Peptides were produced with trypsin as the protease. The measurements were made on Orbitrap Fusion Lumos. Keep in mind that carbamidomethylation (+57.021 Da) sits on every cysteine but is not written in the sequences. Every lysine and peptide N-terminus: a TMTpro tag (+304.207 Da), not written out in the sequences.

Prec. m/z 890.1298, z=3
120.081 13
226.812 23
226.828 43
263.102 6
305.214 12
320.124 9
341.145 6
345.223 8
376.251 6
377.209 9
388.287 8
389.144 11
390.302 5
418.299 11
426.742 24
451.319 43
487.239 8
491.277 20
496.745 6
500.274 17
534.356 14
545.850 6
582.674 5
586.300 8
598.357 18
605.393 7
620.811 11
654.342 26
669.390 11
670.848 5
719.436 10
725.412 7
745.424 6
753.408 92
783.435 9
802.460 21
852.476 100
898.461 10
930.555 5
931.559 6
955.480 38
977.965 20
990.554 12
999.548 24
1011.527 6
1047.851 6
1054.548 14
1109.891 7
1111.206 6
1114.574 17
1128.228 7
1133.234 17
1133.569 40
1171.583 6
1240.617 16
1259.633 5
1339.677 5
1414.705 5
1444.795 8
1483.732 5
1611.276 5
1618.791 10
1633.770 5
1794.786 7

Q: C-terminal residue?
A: That is lysine (K).

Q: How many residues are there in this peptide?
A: 20 residues long.

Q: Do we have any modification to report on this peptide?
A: Yes, record deamidation on N7 and oxidation on M19.

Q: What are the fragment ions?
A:
451.319	y1 +K
598.357	y2 +M[Oxidation]
669.390	y3 +A
783.435	y4 +N
898.461	y5 +D
955.480	y6 +G
1054.548	y7 +V
376.251	b1 +A
491.277	b2 +D
654.342	b3 +Y
753.408	b4 +V
852.476	b5 +V
999.548	b6 +F
1114.574	b7 +N[Deamidated]
1171.583	b8 +G
1414.705	b11 +SVG
534.356	y2-CH4SO
605.393	y3-CH4SO
719.436	y4-CH4SO
990.554	y7-CH4SO
1240.617	b9-H2O
1339.677	b10-H2O
1483.732	b12-H2O
725.412	a4
263.102	int. FN[Deamidated]
320.124	int. FN[Deamidated]G
120.081	immonium F
305.214	cleaved tag

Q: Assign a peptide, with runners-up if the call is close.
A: ADYVVFN[Deamidated]GSVGSLVGDNAM[Oxidation]K
Certainty: high